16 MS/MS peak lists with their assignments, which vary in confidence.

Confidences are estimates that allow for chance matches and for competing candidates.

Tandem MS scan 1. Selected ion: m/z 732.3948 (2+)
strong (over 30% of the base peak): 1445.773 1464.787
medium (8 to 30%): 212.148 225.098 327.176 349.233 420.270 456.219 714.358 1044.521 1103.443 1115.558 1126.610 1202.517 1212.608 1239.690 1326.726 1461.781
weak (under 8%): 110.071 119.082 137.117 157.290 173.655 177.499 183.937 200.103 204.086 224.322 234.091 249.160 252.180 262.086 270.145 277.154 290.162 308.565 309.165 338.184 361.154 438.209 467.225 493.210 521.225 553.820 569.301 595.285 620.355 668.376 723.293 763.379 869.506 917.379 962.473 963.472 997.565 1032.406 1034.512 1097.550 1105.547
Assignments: 349.233: y3 | 420.270: y4 | 1115.558: b10 | 1044.521: b9 | 1326.726: y12 | 1239.690: y11 | 225.098: b2 | 1212.608: b11 | 1126.610: y10 | 110.071: imm. H | 252.180: y2 | 595.285: b5 | 997.565: y9 | 869.506: y8 | 1097.550: b10-H2O | 467.225: b4 | 338.184: b3 | 620.355: y11++ | 137.117: y1-H2O
Ranked matches: {"HSLEQK[+8.0142]PTDAPPK[+8.0142]": "99%"}
Matched intensity: 38%
Cleavages seen: 8 of 12
Species: Homo sapiens
Order not fixed by the main ion series: K6-D9, P12-K13

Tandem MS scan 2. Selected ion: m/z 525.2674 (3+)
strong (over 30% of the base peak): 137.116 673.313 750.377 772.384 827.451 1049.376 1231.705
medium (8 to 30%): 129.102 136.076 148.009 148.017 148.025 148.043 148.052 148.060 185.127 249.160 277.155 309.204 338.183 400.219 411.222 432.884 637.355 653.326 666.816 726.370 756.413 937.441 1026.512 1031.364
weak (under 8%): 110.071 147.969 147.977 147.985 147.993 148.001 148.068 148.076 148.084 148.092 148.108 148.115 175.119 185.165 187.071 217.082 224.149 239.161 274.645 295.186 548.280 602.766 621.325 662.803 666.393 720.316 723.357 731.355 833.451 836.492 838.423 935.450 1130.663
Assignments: 637.355: b5 | 411.222: y3 | 1026.512: b8 | 136.076: imm. Y | 185.127: y1 | 937.441: y7 | 110.071: imm. H | 274.645: y4++ | 548.280: y4
Ranked matches: {"LIER[+10.0083]DPYEHPER[+10.0083]": "40%"}

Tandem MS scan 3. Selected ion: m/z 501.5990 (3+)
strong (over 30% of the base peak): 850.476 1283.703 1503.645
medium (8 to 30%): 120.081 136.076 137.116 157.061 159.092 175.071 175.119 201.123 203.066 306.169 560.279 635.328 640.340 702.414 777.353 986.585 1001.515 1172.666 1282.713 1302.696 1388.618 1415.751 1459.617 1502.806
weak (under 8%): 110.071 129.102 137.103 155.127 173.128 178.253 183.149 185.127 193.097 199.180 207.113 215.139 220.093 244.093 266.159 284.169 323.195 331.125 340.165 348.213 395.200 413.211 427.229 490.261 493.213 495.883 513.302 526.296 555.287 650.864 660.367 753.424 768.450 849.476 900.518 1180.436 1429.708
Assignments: 850.476: y7 | 1283.703: y10-NH3 | 137.116: y1-H2O | 986.585: y8 | 203.066: b2 | 640.340: y5 | 1282.713: y10-H2O | 175.071: a2 | 1415.751: y11 | 1172.666: y9 | 159.092: imm. W | 331.125: b3 | 266.159: y2-H2O | 323.195: int. WK[+8.0142] | 526.296: y4 | 284.169: y2 | 753.424: y6 | 155.127: y1 | 413.211: y3 | 395.200: y3-H2O | 650.864: y10++ | 244.093: int. DQ | 207.113: y3++
Ranked matches: {"SDQWK[+8.0142]PLNLEEK[+8.0142]": "99%"}
Matched intensity: 47%
Cleavages seen: 11 of 11
Species: Homo sapiens
Order not fixed by the main ion series: none

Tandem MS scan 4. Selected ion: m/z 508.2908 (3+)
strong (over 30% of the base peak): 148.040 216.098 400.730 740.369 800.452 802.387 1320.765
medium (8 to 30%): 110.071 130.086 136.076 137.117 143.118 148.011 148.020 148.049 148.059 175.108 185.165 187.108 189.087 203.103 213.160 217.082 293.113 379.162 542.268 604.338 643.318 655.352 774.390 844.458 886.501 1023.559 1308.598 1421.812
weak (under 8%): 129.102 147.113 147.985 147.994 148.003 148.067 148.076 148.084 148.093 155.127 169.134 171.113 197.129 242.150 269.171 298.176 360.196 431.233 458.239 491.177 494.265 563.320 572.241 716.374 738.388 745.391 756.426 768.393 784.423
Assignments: 1320.765: y12 | 604.338: y11++ | 1023.559: y9 | 137.117: y1-H2O | 886.501: y8 | 175.108: a2 | 203.103: b2 | 1421.812: y13 | 110.071: imm. H | 155.127: y1 | 298.176: b3-H2O
Ranked matches: {"TTLALHHLSSGHLK[+8.0142]": "70%"}

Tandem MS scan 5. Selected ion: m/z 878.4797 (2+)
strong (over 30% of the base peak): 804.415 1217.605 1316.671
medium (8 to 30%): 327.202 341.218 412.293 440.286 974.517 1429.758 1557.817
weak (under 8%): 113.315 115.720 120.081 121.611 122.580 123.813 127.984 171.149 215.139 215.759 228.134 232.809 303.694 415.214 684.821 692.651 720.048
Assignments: 1217.605: y10 | 1316.671: y11 | 804.415: y6 | 974.517: y8 | 327.202: b4 | 1429.758: y12 | 1557.817: y14 | 412.293: a5 | 440.286: b5 | 341.218: int. VGAL | 120.081: imm. F | 228.134: int. VGA | 215.139: int. LT | 171.149: a2
Ranked matches: {"VVGALVDQGIFEELTR[+10.0083]": "90%"}
Matched intensity: 83%
Cleavages seen: 6 of 15
Species: Homo sapiens
Order not fixed by the main ion series: G3-A4, D7-Q8, G9-I10, F11-R16

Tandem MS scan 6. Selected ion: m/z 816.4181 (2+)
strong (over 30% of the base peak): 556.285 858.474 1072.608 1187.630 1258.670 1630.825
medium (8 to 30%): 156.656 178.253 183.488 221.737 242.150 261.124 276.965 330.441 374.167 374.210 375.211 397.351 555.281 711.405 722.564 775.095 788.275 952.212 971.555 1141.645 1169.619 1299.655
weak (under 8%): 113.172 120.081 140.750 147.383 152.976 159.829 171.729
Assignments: 1187.630: y10 | 858.474: y7 | 1258.670: y11 | 1072.608: y9 | 971.555: y8 | 242.150: y2 | 1169.619: y10-H2O | 711.405: y6 | 374.167: b4 | 120.081: imm. F
Ranked matches: {"ASNTADTLFQEVLGR[+10.0083]": "99%"}
Matched intensity: 49%
Cleavages seen: 7 of 14
Species: Homo sapiens
Order not fixed by the main ion series: A1-T4, Q10-L13, G14-R15

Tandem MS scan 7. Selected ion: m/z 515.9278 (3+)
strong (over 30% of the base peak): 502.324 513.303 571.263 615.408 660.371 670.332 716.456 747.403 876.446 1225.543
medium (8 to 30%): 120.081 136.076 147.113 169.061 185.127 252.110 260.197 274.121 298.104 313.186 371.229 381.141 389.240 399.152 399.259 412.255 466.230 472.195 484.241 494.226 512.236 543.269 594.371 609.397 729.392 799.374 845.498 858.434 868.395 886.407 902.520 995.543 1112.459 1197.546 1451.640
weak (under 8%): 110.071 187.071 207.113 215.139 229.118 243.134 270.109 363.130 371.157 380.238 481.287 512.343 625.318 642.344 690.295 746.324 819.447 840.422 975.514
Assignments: 571.263: b5 | 747.403: y6 | 513.303: y4 | 670.332: b6 | 876.446: y7 | 660.371: y5 | 799.374: b7 | 412.255: y3 | 858.434: y7-H2O | 472.195: b4 | 868.395: b8-H2O | 120.081: imm. F | 729.392: y6-H2O | 886.407: b8 | 543.269: a5 | 313.186: y2 | 136.076: imm. Y | 185.127: y1 | 252.110: b2 | 229.118: int. VE | 110.071: imm. H | 975.514: y8
Ranked matches: {"HNYGVVESFTVQR[+10.0083]": "99%"}
Matched intensity: 47%
Cleavages seen: 10 of 12
Species: Homo sapiens
Order not fixed by the main ion series: H1-N2, Y3-G4

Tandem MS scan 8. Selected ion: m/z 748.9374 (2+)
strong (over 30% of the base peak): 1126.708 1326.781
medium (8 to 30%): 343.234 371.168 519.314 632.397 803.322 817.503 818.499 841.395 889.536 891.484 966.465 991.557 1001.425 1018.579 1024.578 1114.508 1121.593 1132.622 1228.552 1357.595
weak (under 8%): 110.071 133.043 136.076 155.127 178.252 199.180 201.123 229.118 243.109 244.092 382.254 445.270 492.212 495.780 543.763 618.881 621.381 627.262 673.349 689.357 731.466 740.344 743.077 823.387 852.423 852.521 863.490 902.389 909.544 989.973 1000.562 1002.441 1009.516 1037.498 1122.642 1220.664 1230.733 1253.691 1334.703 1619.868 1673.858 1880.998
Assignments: nothing assigned
Ranked matches: unknown

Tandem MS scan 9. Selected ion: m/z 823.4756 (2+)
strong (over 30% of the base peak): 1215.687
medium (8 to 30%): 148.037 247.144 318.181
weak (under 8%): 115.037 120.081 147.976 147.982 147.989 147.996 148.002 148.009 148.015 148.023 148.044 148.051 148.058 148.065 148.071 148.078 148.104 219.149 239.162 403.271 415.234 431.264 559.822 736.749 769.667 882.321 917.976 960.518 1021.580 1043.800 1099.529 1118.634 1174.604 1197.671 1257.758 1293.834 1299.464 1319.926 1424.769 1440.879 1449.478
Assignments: 1215.687: y11 | 318.181: b3 | 247.144: b2 | 1118.634: y10 | 403.271: a4 | 219.149: a2 | 431.264: b4 | 559.822: y10++ | 120.081: imm. F | 1021.580: y9 | 1197.671: y11-H2O
Ranked matches: {"VFAIPPSFASIFLTK[+8.0142]": "90%"}
Matched intensity: 69%
Cleavages seen: 5 of 14
Order not fixed by the main ion series: V1-F2, S7-K15

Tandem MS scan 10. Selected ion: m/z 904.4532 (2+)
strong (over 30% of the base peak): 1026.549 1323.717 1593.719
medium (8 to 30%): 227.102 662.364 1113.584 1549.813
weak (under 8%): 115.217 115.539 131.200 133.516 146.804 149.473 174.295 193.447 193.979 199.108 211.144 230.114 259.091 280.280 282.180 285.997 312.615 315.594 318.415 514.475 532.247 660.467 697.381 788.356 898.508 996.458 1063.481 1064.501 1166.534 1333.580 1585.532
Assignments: 1026.549: y8 | 1323.717: y11 | 1113.584: y9 | 662.364: y11++ | 1549.813: y13 | 227.102: int. EP | 282.180: y2 | 211.144: int. PL | 199.108: int. EP-CO | 259.091: b2
Ranked matches: {"EEPEPLSPELEYIPR[+10.0083]": "85%"}
Matched intensity: 46%
Cleavages seen: 5 of 14
Species: Homo sapiens
Order not fixed by the main ion series: P3-E4, P5-L6, P8-I13, P14-R15

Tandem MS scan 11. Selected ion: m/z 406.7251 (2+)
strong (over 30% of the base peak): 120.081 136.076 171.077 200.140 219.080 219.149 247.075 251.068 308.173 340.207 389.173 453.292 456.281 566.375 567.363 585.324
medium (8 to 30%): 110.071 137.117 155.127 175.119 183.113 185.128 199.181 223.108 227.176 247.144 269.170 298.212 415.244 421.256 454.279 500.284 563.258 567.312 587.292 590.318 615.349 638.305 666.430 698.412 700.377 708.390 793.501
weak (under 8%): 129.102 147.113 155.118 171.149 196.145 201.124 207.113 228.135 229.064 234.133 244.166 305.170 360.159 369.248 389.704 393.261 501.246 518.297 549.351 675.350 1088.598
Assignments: 219.080: a2 | 566.375: y5 | 453.292: y4 | 340.207: y3 | 247.075: b2 | 269.170: y2 | 137.117: y1-H2O | 155.127: y1 | 298.212: int. LLA | 549.351: y5-NH3 | 360.159: b3 | 229.064: b2-H2O
Ranked matches: {"DMLLANK[+8.0142]": "99%"}
Matched intensity: 25%
Cleavages seen: 5 of 6
Order not fixed by the main ion series: D1-M2

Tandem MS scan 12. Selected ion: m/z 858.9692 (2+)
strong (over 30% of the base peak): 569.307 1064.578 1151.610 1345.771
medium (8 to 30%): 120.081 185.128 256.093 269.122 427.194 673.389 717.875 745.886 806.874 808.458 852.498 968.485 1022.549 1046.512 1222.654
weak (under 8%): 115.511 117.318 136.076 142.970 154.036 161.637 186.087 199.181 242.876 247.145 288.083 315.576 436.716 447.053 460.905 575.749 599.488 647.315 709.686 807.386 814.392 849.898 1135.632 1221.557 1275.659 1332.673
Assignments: 1064.578: y9 | 569.307: y4 | 1151.610: y10 | 1222.654: y11 | 852.498: y7 | 269.122: int. GPN | 745.886: y14++ | 185.128: y1 | 199.181: a2 | 186.087: int. NA
Ranked matches: {"LLGPNASPDGLIPWTR[+10.0083]": "90%"}
Matched intensity: 48%
Cleavages seen: 7 of 15
Species: Homo sapiens
Order not fixed by the main ion series: G3-N5, P8-D9, G10-I12, P13-T15

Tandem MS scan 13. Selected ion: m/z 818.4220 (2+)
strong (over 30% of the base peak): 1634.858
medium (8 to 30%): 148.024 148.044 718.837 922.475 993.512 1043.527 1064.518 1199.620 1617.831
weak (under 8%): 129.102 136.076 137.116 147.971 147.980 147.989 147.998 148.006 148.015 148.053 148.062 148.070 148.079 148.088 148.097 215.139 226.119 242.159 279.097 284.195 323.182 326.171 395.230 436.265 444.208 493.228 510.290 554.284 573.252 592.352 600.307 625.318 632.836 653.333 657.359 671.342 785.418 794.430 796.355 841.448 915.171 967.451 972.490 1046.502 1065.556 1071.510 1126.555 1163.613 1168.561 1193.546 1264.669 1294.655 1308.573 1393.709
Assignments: 922.475: y7 | 993.512: y8 | 510.290: y4 | 657.359: y5 | 632.836: y11++ | 785.418: y6 | 284.195: y2 | 1163.613: y10 | 554.284: b5-H2O | 215.139: a2 | 625.318: b6-H2O | 1393.709: y12 | 1264.669: y11 | 1126.555: b10 | 395.230: y3-H2O
Ranked matches: {"ELETVAAHQFPEVR[+10.0083]": "90%"}
Matched intensity: 14%
Cleavages seen: 9 of 13
Species: Homo sapiens
Order not fixed by the main ion series: E1-L2, V5-A6, P11-E12, V13-R14

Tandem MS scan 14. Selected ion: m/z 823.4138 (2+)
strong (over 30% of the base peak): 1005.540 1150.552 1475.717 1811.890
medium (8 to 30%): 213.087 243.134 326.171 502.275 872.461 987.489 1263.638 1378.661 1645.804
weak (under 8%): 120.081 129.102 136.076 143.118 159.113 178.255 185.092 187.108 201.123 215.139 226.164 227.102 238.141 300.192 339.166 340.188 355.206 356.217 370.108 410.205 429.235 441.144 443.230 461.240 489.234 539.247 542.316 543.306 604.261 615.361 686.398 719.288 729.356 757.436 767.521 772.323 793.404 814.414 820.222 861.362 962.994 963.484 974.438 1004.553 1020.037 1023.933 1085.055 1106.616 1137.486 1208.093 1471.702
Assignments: 1475.717: y13 | 1150.552: y10 | 987.489: y9 | 213.087: int. PD | 1263.638: y11 | 326.171: int. IPD | 1378.661: y12 | 872.461: y8 | 502.275: y4 | 143.118: a2 | 461.240: int. AIFE | 226.164: y2 | 686.398: y6 | 757.436: y7 | 604.261: int. PDLYD | 615.361: y5 | 185.092: int. PD-CO | 355.206: y3 | 489.234: int. PDLY | 729.356: y13-H2O++ | 719.288: int. PDLYDD | 136.076: imm. Y | 814.414: precursor-H2O++ | 120.081: imm. F
Ranked matches: {"GIPDLYDDAAIFEAK[+8.0142]": "99%"}
Matched intensity: 56%
Cleavages seen: 12 of 14
Species: Homo sapiens
Order not fixed by the main ion series: G1-I2, A14-K15

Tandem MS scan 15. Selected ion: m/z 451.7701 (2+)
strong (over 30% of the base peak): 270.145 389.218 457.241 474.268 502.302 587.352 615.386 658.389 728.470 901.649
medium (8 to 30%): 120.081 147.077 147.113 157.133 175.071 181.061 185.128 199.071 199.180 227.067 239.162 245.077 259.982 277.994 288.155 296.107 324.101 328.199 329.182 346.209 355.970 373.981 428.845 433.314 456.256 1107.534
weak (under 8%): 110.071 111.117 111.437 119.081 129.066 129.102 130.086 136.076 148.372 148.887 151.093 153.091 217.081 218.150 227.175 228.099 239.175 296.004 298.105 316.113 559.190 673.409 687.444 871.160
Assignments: 502.302: y4 | 615.386: y5 | 728.470: y6 | 389.218: y3 | 270.145: b3-H2O | 288.155: b3 | 185.128: y1 | 175.071: b2 | 147.077: a2 | 120.081: imm. F
Ranked matches: {"SSLLLGFR[+10.0083]": "99%"}
Matched intensity: 39%
Cleavages seen: 5 of 7
Species: Homo sapiens
Order not fixed by the main ion series: G6-F7

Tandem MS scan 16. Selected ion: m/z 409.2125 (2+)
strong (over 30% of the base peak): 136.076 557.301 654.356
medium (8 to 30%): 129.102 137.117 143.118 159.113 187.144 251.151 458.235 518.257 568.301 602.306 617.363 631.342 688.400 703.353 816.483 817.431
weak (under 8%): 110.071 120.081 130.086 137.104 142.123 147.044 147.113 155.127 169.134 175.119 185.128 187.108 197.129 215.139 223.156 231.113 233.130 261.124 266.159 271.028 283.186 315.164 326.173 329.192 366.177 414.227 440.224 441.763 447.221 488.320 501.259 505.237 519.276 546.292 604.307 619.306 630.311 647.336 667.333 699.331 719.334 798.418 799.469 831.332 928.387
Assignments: 654.356: y6 | 136.076: imm. Y | 557.301: y5 | 137.117: y1-H2O | 458.235: y4 | 155.127: y1 | 233.130: a2 | 329.192: y3 | 440.224: y4-H2O | 326.173: int. PVE | 261.124: b2
Ranked matches: {"YPVESSK[+8.0142]": "99%"}
Matched intensity: 37%
Cleavages seen: 5 of 6
Species: Homo sapiens
Order not fixed by the main ion series: none

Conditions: The sample analysed here came from Homo sapiens. Jurkat-PD-1-OST cells mixed with SILAC heavy (Lys8/Arg10) Raji cells plus SEE, lysed in n-dodecyl-β-maltoside, Strep-Tactin affinity purification, trypsin digestion; Orbitrap Fusion Lumos HCD data-dependent acquisition. Cleaved with trypsin. Instrument | Orbitrap Fusion Lumos. Fragment m/z values are singly charged equivalents where a charge could be assigned, and as recorded otherwise.